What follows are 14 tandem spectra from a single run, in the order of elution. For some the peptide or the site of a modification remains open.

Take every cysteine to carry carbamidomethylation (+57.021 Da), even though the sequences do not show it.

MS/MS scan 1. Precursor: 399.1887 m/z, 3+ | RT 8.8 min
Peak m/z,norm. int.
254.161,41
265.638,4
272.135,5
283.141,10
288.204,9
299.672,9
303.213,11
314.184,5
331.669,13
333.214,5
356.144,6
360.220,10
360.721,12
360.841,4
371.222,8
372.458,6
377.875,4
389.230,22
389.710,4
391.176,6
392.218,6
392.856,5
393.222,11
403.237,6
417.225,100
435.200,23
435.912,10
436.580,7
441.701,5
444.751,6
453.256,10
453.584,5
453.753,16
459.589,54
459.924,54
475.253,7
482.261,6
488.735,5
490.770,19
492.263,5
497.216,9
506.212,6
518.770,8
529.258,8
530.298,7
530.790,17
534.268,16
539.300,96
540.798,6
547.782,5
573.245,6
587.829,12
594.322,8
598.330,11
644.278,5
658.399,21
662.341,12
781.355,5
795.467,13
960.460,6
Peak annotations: 391.176 -> y7^2, 441.701 -> y8^2, 497.216 -> y9-H2O^2, 506.212 -> y9^2, 534.268 -> b5-H2O, 573.245 -> y5, 644.278 -> y6, 781.355 -> y7
Likeliest peptide: AIETHATQHGM
Conf.: strong, 85%
Other possibilities: none
Calculated monoisotopic mass: 1194.5452 Da | Matched intensity: 7% | Bonds covered: 5 of 10 | Species: Myxococcus xanthus | Termini: one end was not made by the enzyme

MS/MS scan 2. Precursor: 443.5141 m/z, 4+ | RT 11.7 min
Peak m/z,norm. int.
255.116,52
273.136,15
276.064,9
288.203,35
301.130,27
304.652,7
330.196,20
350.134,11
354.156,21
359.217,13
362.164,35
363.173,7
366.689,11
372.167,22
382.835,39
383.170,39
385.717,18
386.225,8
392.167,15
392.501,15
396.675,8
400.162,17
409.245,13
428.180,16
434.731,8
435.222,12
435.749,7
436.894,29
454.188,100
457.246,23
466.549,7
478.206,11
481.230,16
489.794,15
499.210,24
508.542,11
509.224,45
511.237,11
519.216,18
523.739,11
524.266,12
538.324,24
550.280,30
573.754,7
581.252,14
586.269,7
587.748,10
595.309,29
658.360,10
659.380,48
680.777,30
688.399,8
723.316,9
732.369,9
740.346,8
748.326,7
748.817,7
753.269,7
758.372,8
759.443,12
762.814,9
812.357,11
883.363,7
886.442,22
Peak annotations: nothing assigned
Likeliest peptide: unidentified

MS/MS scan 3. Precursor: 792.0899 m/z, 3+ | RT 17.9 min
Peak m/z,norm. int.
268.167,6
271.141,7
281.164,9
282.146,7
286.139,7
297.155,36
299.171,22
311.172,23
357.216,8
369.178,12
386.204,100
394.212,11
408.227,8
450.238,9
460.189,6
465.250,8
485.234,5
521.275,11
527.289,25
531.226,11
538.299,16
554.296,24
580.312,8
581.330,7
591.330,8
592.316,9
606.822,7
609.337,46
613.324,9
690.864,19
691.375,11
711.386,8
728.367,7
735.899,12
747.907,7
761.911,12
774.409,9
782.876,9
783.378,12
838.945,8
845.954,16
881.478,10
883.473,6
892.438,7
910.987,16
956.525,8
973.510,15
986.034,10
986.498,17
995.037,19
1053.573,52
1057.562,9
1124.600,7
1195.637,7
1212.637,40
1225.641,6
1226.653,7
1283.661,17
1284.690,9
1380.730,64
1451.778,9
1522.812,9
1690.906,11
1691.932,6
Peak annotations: 268.167 -> int VAP, 271.141 -> y3-H2O, 281.164 -> b3-H2O, 282.146 -> b3-NH3, 297.155 -> int QPA, 299.171 -> b3, 311.172 -> int APAA, 369.178 -> y4-NH3, 386.204 -> y4, 394.212 -> int PQPA, 408.227 -> int PAAAP, 450.238 -> b5-NH3, 465.250 -> int PAPQA, 521.275 -> b6-NH3, 538.299 -> b6, 554.296 -> y6, 580.312 -> int PPEQK, 591.330 -> b7-H2O, 592.316 -> b7-NH3, 609.337 -> b7, 883.473 -> y18^2, 910.987 -> b19^2, 986.034 -> b21-H2O^2, 995.037 -> b21^2
Likeliest peptide: QVAPAAAPPEQKPQPAPAAPAPQAA
Conf.: weak, 60%
Other possibilities: none

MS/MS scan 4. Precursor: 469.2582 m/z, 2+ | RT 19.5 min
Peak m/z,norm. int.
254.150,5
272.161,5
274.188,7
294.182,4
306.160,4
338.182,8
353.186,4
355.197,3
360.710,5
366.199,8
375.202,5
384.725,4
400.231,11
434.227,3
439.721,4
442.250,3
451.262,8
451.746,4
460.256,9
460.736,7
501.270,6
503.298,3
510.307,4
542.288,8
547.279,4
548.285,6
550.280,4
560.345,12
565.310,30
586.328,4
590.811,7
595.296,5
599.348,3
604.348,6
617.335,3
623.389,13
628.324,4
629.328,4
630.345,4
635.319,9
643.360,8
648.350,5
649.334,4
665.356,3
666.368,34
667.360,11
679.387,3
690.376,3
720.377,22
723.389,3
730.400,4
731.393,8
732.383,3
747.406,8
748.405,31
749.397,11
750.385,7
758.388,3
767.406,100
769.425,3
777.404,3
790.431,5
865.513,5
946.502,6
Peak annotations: 254.150 -> b3-H2O, 272.161 -> b3, 338.182 -> y2, 355.197 -> b4-H2O, 375.202 -> y6-H2O^2, 451.262 -> y3, 460.256 -> precursor-H2O^2, 548.285 -> y4-NH3, 565.310 -> y4, 648.350 -> y5-H2O, 649.334 -> y5-NH3, 749.397 -> y6-H2O, 750.385 -> y6-NH3, 767.406 -> y6
Likeliest peptide: GITTNIRY
Conf.: very strong, 99%
Other possibilities: none
Calculated monoisotopic mass: 936.5029 Da | Matched intensity: 38% | Bonds covered: 5 of 7 | Species: Myxococcus xanthus | Termini: one end was not made by the enzyme

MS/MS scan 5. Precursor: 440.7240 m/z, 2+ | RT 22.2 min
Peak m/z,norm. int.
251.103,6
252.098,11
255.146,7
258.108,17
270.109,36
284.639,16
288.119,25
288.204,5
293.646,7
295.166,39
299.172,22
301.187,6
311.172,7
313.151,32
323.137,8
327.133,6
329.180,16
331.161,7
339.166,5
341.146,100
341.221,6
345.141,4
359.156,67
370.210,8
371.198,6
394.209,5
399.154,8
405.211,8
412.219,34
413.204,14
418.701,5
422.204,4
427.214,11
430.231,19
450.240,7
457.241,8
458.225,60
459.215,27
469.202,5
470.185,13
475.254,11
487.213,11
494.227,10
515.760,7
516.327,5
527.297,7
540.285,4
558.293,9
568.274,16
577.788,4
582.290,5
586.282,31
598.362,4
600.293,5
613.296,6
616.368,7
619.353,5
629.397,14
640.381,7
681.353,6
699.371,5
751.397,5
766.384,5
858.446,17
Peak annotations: 270.109 -> b3-H2O, 288.119 -> b3, 295.166 -> y2, 299.172 -> int AVQ, 329.180 -> int SAAV, 331.161 -> a4, 341.146 -> b4-H2O, 341.221 -> int VQI, 359.156 -> b4, 370.210 -> int AAVQ, 405.211 -> y3-H2O, 430.231 -> a5, 458.225 -> b5, 568.274 -> b6-H2O, 586.282 -> b6, 681.353 -> b7-H2O, 699.371 -> b7, 751.397 -> y7
Likeliest peptide: ESAAVQIY
Conf.: very strong, 99%
Other possibilities: none
Calculated monoisotopic mass: 879.4338 Da | Matched intensity: 53% | Bonds covered: 6 of 7 | Species: Myxococcus xanthus | Termini: one end was not made by the enzyme

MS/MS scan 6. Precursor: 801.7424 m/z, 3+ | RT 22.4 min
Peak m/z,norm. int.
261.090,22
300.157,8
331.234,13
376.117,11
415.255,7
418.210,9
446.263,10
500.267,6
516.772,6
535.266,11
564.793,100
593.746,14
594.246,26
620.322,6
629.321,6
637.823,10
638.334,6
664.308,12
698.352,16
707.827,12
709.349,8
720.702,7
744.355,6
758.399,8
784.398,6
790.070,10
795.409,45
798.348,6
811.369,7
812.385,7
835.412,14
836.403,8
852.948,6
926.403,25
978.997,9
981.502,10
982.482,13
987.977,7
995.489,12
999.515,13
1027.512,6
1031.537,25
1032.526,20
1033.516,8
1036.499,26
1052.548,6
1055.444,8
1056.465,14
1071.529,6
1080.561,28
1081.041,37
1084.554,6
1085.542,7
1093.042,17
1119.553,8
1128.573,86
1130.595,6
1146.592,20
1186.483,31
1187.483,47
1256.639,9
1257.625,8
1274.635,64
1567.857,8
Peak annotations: 300.157 -> b3, 331.234 -> y3, 418.210 -> y7^2, 446.263 -> y4, 500.267 -> b5, 564.793 -> y10^2, 629.321 -> b11-NH3^2, 637.823 -> b11^2, 698.352 -> y6, 720.702 -> y19^3, 758.399 -> y20^3, 784.398 -> b14^2, 795.409 -> precursor-H2O^3, 835.412 -> y7, 852.948 -> b15^2, 978.997 -> b17^2, 981.502 -> b9-H2O, 982.482 -> b9-NH3, 995.489 -> y17^2, 999.515 -> b9, 1031.537 -> y9, 1036.499 -> b18^2, 1071.529 -> y19-H2O^2, 1080.561 -> y19^2, 1093.042 -> b19^2, 1119.553 -> b20-H2O^2, 1128.573 -> y10, 1146.592 -> b10, 1256.639 -> y11, 1257.625 -> b11-NH3, 1274.635 -> b11
Likeliest peptide: ELGLSDRVEFQPPVHHDDLAK via the M+1 peak
Conf.: very strong, 99%
Other possibilities: none
Calculated monoisotopic mass: 2401.2026 Da | Matched intensity: 59% | Bonds covered: 14 of 20 | Species: Myxococcus xanthus

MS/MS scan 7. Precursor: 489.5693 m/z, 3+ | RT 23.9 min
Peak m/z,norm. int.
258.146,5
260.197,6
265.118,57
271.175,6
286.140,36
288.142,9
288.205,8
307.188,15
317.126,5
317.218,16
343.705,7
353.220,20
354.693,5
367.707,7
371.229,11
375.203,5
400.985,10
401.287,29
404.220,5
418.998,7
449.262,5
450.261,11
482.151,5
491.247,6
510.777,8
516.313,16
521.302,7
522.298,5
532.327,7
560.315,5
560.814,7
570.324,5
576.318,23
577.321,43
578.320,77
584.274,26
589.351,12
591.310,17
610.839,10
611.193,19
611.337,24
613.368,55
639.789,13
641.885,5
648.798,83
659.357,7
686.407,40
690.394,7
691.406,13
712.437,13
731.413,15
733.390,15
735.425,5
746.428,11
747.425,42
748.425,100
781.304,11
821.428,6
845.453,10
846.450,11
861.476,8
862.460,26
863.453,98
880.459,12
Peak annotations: 271.175 -> y2-NH3, 286.140 -> int VEG, 288.205 -> y2, 343.705 -> y6^2, 401.287 -> y3, 491.247 -> y9^2, 532.327 -> y4, 584.274 -> y11^2, 589.351 -> y5, 639.789 -> y12-H2O^2, 648.798 -> y12^2, 686.407 -> y6, 781.304 -> b8
Likeliest peptide: AVEGEGTDPGMLLR + a sodium ion in place of a proton (+21.982 Da) (site open)
Conf.: strong, 90%
Other possibilities: none
Species: Myxococcus xanthus

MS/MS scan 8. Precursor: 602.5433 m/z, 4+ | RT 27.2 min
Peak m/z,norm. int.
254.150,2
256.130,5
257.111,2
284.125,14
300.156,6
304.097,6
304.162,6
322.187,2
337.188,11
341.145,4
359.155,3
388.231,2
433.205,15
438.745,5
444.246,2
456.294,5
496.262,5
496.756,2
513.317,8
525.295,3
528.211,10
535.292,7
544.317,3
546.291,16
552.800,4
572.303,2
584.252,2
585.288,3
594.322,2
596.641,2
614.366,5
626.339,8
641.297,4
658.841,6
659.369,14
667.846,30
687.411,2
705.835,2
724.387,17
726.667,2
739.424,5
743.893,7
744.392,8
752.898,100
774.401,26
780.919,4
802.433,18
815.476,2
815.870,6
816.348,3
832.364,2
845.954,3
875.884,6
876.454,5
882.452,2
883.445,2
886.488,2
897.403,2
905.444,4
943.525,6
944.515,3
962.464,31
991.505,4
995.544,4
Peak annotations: 456.294 -> y4, 513.317 -> y5, 544.317 -> b6, 614.366 -> y6, 641.297 -> b13^2, 705.835 -> b14^2, 815.476 -> b9, 815.870 -> b16^2, 832.364 -> y15^2, 875.884 -> y16^2, 897.403 -> b17^2, 944.515 -> b10
Likeliest peptide: TKGTGVISAEDAIEYGYTGPALR + a potassium ion in place of a proton (+37.956 Da) (site open)
Conf.: weak, 40%
Other possibilities: none

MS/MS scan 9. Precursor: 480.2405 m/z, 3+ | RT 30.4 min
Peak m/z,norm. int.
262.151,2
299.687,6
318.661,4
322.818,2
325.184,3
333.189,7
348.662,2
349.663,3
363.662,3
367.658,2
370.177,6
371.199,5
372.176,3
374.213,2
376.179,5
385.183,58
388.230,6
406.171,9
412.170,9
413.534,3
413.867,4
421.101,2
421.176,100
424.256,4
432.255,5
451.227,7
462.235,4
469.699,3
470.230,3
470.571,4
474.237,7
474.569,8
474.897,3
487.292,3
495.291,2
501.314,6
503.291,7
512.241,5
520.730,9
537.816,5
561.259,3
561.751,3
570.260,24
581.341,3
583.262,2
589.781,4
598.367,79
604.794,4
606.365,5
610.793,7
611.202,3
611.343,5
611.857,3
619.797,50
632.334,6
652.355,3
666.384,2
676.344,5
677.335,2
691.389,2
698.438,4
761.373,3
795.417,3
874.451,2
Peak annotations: 299.687 -> y5^2, 367.658 -> y6-NH3^2, 371.199 -> y3-NH3, 376.179 -> y6^2, 388.230 -> y3, 413.534 -> y11^3, 413.867 -> y11^3 isotope, 424.256 -> int PLNV, 451.227 -> y12^3, 474.237 -> precursor-H2O^3, 474.569 -> precursor-NH3^3, 501.314 -> y4, 520.730 -> y9^2, 561.259 -> y10-H2O^2, 561.751 -> y10-NH3^2, 570.260 -> y10^2, 581.341 -> y5-NH3, 598.367 -> y5, 610.793 -> y11-H2O^2, 619.797 -> y11^2, 676.344 -> y12^2
Likeliest peptide: SLVVAMSDPLNVR + a calcium ion in place of two protons (+37.947 Da) (site open)
Conf.: strong, 90%
Other possibilities: none
Species: Myxococcus xanthus

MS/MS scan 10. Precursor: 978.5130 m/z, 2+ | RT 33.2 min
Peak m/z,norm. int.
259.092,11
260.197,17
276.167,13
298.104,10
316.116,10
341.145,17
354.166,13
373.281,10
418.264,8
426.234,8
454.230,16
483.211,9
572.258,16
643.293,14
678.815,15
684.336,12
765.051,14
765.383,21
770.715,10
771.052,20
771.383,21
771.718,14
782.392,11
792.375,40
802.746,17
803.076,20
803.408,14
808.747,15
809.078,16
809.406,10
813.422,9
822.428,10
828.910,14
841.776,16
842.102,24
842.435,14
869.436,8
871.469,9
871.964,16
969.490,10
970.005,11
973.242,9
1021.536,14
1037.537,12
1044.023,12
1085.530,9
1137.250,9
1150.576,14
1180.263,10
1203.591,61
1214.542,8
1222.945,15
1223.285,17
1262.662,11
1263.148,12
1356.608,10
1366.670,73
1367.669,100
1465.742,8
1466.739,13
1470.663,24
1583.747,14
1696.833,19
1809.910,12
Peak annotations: 260.197 -> y2, 373.281 -> y3, 572.258 -> b5, 643.293 -> b12^2, 678.815 -> b13^2, 782.392 -> b7, 792.375 -> b15^2, 869.436 -> b8, 970.005 -> precursor-NH3^2, 1214.542 -> b11, 1356.608 -> b13, 1470.663 -> b14, 1583.747 -> b15, 1696.833 -> b16, 1809.910 -> b17
Likeliest peptide: RN[-17.0265]GFNPLSSEEAANILIK
Conf.: very weak, 35%
Other possibilities: RNGFN[-17.0265]PLSSEEAANILIK (very weak, 35%)
The peaks do not settle the modification site.

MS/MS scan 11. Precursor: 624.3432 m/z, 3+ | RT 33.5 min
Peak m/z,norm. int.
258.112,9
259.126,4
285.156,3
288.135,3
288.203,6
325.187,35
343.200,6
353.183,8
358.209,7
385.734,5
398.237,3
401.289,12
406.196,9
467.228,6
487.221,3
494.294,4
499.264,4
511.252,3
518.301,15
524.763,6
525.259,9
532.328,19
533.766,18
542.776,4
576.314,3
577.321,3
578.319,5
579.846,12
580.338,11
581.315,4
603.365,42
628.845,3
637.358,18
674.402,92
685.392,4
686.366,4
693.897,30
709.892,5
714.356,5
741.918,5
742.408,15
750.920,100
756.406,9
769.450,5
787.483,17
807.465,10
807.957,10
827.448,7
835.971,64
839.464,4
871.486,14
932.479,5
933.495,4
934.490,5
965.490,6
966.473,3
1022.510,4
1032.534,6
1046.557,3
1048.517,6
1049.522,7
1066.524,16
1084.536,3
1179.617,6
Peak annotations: 258.112 -> b3, 285.156 -> int GIN, 288.203 -> y2, 353.183 -> b4-H2O, 385.734 -> y7-NH3^2, 398.237 -> int GINL, 401.289 -> y3, 467.228 -> b5-H2O, 499.264 -> int NLDR, 532.328 -> y4, 533.766 -> b10-H2O^2, 542.776 -> b10^2, 579.846 -> y10^2, 603.365 -> y5, 628.845 -> y11-NH3^2, 637.358 -> y11^2, 674.402 -> y6, 685.392 -> y12-NH3^2, 693.897 -> y12^2, 741.918 -> y13-H2O^2, 742.408 -> y13-NH3^2, 750.920 -> y13^2, 787.483 -> y7, 807.465 -> y14^2, 827.448 -> y15-NH3^2, 835.971 -> y15^2, 871.486 -> y16^2, 965.490 -> b9-H2O, 966.473 -> b9-NH3, 1066.524 -> b10-H2O, 1084.536 -> b10, 1179.617 -> b11-H2O
Likeliest peptide: EAGINLDRNTLAAMLIR
Conf.: very strong, 99%
Other possibilities: none
Calculated monoisotopic mass: 1870.0095 Da | Matched intensity: 73% | Bonds covered: 13 of 16 | Species: Escherichia coli | Termini: one end was not made by the enzyme

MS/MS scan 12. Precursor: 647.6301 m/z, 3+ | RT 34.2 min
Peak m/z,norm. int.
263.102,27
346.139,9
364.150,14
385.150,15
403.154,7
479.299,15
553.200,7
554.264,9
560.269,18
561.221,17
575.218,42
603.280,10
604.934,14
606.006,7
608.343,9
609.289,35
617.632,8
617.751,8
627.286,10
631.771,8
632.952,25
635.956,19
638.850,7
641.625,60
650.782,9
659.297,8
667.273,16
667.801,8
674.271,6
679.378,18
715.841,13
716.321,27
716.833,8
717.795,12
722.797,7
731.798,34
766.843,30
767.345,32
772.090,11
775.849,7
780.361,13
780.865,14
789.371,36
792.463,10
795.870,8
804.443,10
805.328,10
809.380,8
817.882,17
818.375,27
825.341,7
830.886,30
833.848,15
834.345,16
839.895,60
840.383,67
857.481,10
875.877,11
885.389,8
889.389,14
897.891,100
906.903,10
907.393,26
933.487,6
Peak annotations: 263.102 -> b2, 346.139 -> b3-H2O, 364.150 -> b3, 479.299 -> y4, 560.269 -> y14^3, 608.343 -> y5, 609.289 -> y15^3, 641.625 -> precursor-H2O^3, 650.782 -> y11-NH3^2, 659.297 -> y11^2, 679.378 -> y6, 715.841 -> y12^2, 780.361 -> y13-H2O^2, 780.865 -> y13-NH3^2, 789.371 -> y13^2, 792.463 -> y7, 830.886 -> y14-H2O^2, 839.895 -> y14^2, 897.891 -> b15^2
Likeliest peptide: DFTFICPTEIAEFGKK plus a calcium ion in place of two protons (+37.947 Da), site not determined
Conf.: strong, 90%
Other possibilities: none
Species: Myxococcus xanthus

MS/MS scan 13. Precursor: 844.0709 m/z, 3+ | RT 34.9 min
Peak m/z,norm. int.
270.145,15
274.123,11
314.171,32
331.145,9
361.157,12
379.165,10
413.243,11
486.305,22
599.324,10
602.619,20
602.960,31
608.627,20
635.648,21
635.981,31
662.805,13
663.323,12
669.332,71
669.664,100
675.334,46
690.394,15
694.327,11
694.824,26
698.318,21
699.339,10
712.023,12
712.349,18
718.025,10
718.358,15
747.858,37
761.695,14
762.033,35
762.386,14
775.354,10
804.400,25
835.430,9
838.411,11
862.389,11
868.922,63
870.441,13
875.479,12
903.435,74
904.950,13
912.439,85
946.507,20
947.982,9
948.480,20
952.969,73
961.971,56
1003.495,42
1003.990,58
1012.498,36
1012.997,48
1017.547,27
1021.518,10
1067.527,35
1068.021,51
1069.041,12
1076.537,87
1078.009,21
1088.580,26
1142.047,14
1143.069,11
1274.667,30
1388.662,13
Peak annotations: 274.123 -> int MAA, 314.171 -> int VDV, 331.145 -> int QMA, 361.157 -> y4-H2O, 379.165 -> y4, 413.243 -> int AVLE, 662.805 -> b12^2, 698.318 -> b13^2, 747.858 -> b14^2, 804.400 -> b15^2, 868.922 -> b16^2, 903.435 -> b17-H2O^2, 912.439 -> b17^2, 952.969 -> b18-H2O^2, 961.971 -> b18^2, 1003.495 -> b19-H2O^2, 1003.990 -> b19-NH3^2, 1012.498 -> b19^2, 1012.997 -> b19^2 isotope, 1067.527 -> b20-H2O^2, 1068.021 -> b20-NH3^2, 1142.047 -> b21^2
Likeliest peptide: VEDGKEESVDVHAVLESVTQMAAS
Conf.: strong, 90%
Other possibilities: none
Calculated monoisotopic mass: 2529.1905 Da | Matched intensity: 46% | Bonds covered: 10 of 23 | Species: Myxococcus xanthus | Termini: one end was not made by the enzyme

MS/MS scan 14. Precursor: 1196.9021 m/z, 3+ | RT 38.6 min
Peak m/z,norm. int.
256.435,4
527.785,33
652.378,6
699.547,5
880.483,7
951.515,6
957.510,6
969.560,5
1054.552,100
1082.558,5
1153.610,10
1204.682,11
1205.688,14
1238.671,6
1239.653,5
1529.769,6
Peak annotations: 527.785 -> y10^2, 652.378 -> b7, 880.483 -> b9, 951.515 -> b10, 957.510 -> y9, 1054.552 -> y10, 1153.610 -> y11, 1529.769 -> y14
Likeliest peptide: ALAPEVALDAM[+15.9949]GVCEAEGDAANFDVPGPEASVLER via the M+2 peak
Conf.: weak, 60%
Other possibilities: none

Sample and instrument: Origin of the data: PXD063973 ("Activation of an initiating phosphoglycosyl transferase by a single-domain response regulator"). The biological material was derived from Myxococcus xanthus DK 1622. The study asks how the phosphorylated single-domain response regulator EpsW activates exopolysaccharide biosynthesis in Myxococcus xanthus. It compares whole-cell proteomes of an epsW deletion mutant and wild type, and uses MiniTurbo proximity labelling (mTurbo-EpsW versus an sfGFP-mTurbo control) in wild type, difE and difD difG mutant backgrounds to find EpsW interaction partners. Cells grown exponentially in 1% CTT broth; whole-cell SLS lysis, trypsin digest and DIA, or biotin labelling, streptavidin pull-down and on-bead digest with DDA; nanoLC C18, Orbitrap Exploris 480, HCD. Recorded for this sample: strain: DK1622 background; material: cells. Proteins were subjected to digestion with trypsin. Precursors were fragmented using HCD; instrument: Orbitrap Exploris 480.